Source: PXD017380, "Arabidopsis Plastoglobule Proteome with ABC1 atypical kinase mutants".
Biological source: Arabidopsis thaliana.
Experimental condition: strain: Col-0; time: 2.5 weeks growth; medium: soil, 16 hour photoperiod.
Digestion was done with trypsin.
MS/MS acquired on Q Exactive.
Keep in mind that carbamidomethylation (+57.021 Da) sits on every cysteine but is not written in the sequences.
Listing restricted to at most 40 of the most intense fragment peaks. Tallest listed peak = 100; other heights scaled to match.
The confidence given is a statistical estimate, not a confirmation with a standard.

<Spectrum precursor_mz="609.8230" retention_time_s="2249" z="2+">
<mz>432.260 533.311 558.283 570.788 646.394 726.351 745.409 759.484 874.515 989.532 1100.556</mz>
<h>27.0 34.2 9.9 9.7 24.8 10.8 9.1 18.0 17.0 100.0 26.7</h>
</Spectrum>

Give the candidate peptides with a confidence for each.
TQDDLLTWVK
Estimated probability: 0.99

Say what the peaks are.
y_8 989.532 | y_4 533.311 | y_3 432.260 | y_9-NH3 1100.556 | y_5 646.394 | y_6 759.484 | y_7 874.515

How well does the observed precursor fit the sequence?
That is an error of +1.8 ppm, since the calculated m/z is 609.8219.

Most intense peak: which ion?
m/z 989.532, ion y_8, the last 8 residues (DDLLTWVK), charge 1+.

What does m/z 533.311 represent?
The peak at m/z 533.311 comes from y_4, that is, the last 4 residues (TWVK), charge 1+.

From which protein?
Probable lactoylglutathione lyase, chloroplastic (At1g67280, Q8W593), residues 74 to 83; the same sequence is also encoded elsewhere (other genes: 2).